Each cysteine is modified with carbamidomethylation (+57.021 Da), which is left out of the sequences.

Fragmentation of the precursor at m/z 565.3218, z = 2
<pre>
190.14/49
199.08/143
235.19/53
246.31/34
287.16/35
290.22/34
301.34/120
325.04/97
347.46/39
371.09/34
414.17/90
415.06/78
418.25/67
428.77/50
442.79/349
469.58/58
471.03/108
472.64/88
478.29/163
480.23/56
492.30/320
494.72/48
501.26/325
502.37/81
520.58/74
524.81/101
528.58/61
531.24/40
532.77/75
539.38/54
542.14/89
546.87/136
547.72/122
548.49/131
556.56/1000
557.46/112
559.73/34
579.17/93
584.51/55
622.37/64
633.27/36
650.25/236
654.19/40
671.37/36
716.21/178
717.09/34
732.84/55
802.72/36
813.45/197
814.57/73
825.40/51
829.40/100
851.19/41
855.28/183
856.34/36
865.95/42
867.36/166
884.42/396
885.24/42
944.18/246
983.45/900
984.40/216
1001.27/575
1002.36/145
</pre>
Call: KGDIHVYAVK
Est. probability: 99%
Other contenders: none
Modifications: none
Elemental formula: C52H84N14O14
Share of listed intensity explained: 65%
Bonds covered: 9 of 9
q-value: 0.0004
Protein match: Transcription termination/antitermination protein NusA (nusA, A0A2T5IK92)
Protein positions: 53-62
Precursor neutral mass: 1128.629 Da
Residues the ladder does not order: none
Peak labels: 290.22 y5++ | 414.17 b4+ | 442.79 b8++ | 472.64 y8++ | 480.23 y4+ | 492.30 b9++ or y9-H2O++ | 501.26 y9++ | 556.56 precursor-H2O++ | 579.17 y5+ | 622.37 a6+ | 633.27 b6-NH3+ | 650.25 b6+ | 716.21 y6+ | 717.09 y6+ M+1 | 813.45 b7+ | 814.57 b7+ M+1 | 829.40 y7+ | 867.36 b8-NH3+ | 884.42 b8+ | 885.24 b8+ M+1 | 983.45 b9+ | 984.40 b9+ M+1 | 1001.27 y9+ | 1002.36 y9+ M+1

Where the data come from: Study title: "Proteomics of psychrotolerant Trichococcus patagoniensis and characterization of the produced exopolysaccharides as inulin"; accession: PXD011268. The sample originates from Trichococcus patagoniensis. Sample conditions: strain: DSM 18806T; material: cells; treatment: growth at 30 °C; extract: French press lysate, in-gel tryptic digest; fraction: gel slice b. For digestion, trypsin was used. Fragmentation by CID; spectra measured on LTQ Orbitrap. Low-resolution MS/MS; allow 0.5 m/z on fragment masses.